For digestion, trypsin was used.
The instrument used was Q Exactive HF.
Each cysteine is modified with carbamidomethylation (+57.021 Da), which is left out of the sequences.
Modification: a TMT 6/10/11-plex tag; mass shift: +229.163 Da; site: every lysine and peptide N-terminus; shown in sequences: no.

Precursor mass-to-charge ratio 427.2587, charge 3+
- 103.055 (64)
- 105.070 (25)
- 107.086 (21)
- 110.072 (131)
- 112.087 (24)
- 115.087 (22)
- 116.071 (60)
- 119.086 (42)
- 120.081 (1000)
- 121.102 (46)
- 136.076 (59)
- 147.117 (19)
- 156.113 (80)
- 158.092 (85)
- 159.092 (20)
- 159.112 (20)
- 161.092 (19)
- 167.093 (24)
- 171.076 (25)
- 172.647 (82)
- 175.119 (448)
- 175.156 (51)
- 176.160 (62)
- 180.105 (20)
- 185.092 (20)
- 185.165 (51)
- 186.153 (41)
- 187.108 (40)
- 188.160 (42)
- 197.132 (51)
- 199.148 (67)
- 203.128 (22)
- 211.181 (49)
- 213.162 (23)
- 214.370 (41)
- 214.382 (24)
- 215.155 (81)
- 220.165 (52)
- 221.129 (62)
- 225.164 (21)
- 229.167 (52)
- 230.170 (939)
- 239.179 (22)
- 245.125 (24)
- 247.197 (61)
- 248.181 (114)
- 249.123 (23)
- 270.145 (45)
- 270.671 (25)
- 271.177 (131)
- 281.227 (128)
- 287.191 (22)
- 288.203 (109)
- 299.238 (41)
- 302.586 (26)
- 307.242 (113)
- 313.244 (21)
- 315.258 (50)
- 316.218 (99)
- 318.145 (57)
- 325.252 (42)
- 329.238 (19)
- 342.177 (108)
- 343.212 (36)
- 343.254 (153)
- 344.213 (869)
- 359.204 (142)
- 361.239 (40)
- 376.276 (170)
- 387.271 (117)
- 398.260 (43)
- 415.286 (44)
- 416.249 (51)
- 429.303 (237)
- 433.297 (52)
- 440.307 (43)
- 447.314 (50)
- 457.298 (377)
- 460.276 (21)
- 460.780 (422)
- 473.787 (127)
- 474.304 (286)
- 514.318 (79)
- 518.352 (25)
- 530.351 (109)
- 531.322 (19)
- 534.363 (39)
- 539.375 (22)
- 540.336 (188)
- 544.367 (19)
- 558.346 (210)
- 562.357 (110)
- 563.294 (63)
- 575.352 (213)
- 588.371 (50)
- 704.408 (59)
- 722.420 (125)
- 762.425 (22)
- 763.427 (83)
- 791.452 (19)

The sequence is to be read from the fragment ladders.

Precursor record: m/z 427.2587 | charge 3+ | neutral mass 1278.754 Da.

From a start of water plus a proton (19.018), the y ions read from the C-terminal end:
y1 175.119: +156.101 = R
y2 288.203: +113.084 = L/I
y3 387.271: +99.068 = V
y4 474.304: +87.033 = S
y5 575.352: +101.048 = T
y6 722.420: +147.068 = F
MH+ minus the last y ion: 557.34 = a gap of unknown composition

b fragments, read from the N-terminus, starting with one proton (1.007):
b1 344.213: +343.206 = N with the terminal +229.16
b2 457.298: +113.085 = L/I
b3 558.346: +101.048 = T

NITFTSVIR is the matched peptide, and its calculated mass is 1278.750 Da. Caveat: nothing in these steps tells L from I.

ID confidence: 99%
Explained peaks: 112.087 imm R-NH3; 120.081 imm F; 158.092 y1-NH3; 159.112 SV-CO internal; 175.119 y1; 185.165 VI-CO internal; 187.108 SV internal; 213.162 VI internal; 221.129 TF-CO internal; 230.170 intact tag; 249.123 TF internal; 271.177 y2-NH3; 288.203 y2; 316.218 a1; 344.213 b1; 387.271 y3; 429.303 a2; 457.298 b2; 474.304 y4; 530.351 a3; 540.336 b3-H2O; 558.346 b3; 575.352 y5; 704.408 y6-H2O; 722.420 y6